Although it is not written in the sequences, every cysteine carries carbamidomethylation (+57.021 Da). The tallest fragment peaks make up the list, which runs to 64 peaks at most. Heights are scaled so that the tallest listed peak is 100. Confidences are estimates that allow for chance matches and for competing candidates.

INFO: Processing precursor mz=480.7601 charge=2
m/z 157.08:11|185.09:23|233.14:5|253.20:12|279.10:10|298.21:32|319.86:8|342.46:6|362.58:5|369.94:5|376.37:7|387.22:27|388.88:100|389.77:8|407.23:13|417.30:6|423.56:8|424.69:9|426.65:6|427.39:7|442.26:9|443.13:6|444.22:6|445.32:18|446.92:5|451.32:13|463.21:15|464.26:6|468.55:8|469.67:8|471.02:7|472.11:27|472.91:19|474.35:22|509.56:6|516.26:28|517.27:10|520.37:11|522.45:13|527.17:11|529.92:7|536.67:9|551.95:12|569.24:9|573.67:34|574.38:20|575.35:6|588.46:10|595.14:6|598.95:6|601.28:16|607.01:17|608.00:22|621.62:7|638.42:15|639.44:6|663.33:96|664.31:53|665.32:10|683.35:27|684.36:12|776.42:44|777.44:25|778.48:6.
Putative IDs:
  ALIFEPDR - 0.85
Chemical formula: C44H69N11O13; Theoretical neutral mass: 959.5076 Da; Precursor error: -2.1 ppm; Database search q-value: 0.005; Protein: Protein kinase domain-containing protein (CHLRE_16g664850v5, A0A2K3CTS3); Observed mass: 959.506 Da; Order not shown by the fragments: A1-L2, P6-R8
Interpreted peaks:
y1-H2O or a2	157.08
b2	185.09
b3	298.21
y3	387.22
y6(2+)	388.88
a4	417.30
b4-H2O	427.39
b4	445.32
y4	516.26
y4 isotope	517.27
b5	574.38
b5 isotope	575.35
y5	663.33
y5 isotope	664.31
y6	776.42
y6 isotope	777.44

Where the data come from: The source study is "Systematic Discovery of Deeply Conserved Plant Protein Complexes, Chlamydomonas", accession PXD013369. This sample is of Chlamydomonas reinhardtii origin. Sample conditions: run type: fraction series; strain: UTEX 2337 (cell wall-less); material: whole cells; extract: nuclear extract (CelLytic PN kit); method: size exclusion fractionation (BioSep-SEC-s4000), Orbitrap Fusion; fraction: 34. Cleaved with trypsin. Fragment m/z values are accurate only to about 0.5.